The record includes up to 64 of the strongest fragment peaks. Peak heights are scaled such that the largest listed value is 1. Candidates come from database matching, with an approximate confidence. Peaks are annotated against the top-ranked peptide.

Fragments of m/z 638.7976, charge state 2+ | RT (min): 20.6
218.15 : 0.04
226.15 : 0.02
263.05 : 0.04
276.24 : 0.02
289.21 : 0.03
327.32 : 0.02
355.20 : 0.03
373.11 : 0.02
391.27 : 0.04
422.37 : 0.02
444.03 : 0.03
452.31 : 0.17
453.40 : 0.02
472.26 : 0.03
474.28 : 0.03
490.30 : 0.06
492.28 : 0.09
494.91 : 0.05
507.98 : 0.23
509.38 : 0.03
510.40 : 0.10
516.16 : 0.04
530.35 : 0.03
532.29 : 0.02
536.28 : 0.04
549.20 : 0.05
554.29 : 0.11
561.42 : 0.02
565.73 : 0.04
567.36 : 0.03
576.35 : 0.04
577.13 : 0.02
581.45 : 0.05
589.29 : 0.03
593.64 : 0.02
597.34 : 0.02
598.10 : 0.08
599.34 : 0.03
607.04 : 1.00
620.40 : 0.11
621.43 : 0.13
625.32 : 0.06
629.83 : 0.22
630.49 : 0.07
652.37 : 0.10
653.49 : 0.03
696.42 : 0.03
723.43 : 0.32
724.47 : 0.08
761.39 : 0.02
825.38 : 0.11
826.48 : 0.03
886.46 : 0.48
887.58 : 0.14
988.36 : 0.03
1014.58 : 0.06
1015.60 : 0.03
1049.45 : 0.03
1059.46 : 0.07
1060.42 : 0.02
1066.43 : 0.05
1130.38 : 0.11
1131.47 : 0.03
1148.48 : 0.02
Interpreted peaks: 218.15 y2 +AK | 289.21 y3 +A | 452.31 y4 +Y | 581.45 y5 +E | 652.37 y6 +A | 723.43 y7 +A | 886.46 y8 +Y | 1014.58 y9 +K | 507.98 y9^2 | 263.05 b2 +M[Oxidation]D | 391.27 b3 +K | 554.29 b4 +Y | 625.32 b5 +A | 696.42 b6 +A | 825.38 b7 +E | 988.36 b8 +Y | 1059.46 b9 +A | 1130.38 b10 +A | 373.11 b3-H2O | 536.28 b4-H2O | 597.34 a5 | 629.83 p-H2O^2 | 453.40 y4 M+1 | 653.49 y6 M+1 | 724.47 y7 M+1 | 826.48 b7 M+1 | 887.58 y8 M+1 | 1015.60 y9 M+1 | 1060.42 b9 M+1 | 1131.47 b10 M+1
Best hit: M[Oxidation]DKYAAEYAAK
Estimated confidence: 99%
Could also be: none found
Modifications: oxidation on M1; Error: +0.1 ppm; Share of listed intensity explained: 53%; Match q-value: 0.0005; Protein match: Small ribosomal subunit protein bS6 (rpsF, Q8A5S5); Location: 93-103; Species: Bacteroides thetaiotaomicron

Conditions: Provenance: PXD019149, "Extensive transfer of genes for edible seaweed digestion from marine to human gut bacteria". The sample was obtained from Bacteroides thetaiotaomicron. Bacteroides thetaiotaomicron strain 3731 was grown on seaweed-derived carrageenan or galactose as the sole carbon source, in triplicate. Soluble, secreted and membrane proteomes were enriched and analysed by LC-MS/MS to find proteins used in seaweed polysaccharide degradation. The sample: strain: 3731. Enzymatic digestion was performed using trypsin. Acquisition: CID on LTQ Orbitrap Classic. Fragment masses are of low resolution, good to about 0.5 m/z.